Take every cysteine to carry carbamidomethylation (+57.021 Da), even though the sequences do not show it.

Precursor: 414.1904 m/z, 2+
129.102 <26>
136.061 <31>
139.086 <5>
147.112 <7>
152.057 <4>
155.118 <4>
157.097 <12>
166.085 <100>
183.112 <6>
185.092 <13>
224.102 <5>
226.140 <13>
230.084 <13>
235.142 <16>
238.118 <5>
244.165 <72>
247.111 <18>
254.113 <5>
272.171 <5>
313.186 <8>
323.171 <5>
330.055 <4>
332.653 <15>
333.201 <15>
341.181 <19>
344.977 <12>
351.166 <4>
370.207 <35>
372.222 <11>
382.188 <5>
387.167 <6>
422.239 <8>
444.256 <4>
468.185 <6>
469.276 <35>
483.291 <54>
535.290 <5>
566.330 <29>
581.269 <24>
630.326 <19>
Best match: VM[+15.9949]IGS[+79.9663]PK, probability 99%
Mods: oxidation on M2 and phosphorylation on S5; Chemical formula: C32H59N8O13PS; Calculated mass: 826.3660 Da; Error: +0.3 ppm; Intensity explained: 41%; Bonds covered: 4 of 6; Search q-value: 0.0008; Source protein: Tensin-3 (TNS3, Q68CZ2); Location: 1437-1443; Neutral mass: 826.366 Da; Stretches of unproven order: V1-M2, G4-S5
Annotated peaks: 129.102 y1-H2O, 147.112 y1, 183.112 b2-CH4SO, 244.165 y2, 247.111 b2, 313.186 y3-H3PO4, 370.207 y4-H3PO4, 382.188 precursor-CH4SO++, 468.185 y4, 483.291 y5-H3PO4, 581.269 y5, 630.326 y6-H3PO4

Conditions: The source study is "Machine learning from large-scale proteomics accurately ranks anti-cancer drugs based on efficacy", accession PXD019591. The origin of the sample is Homo sapiens. Recorded for this sample: material: cancer cell line. Digest: trypsin. The experiment used Q Exactive Plus as its mass spectrometer.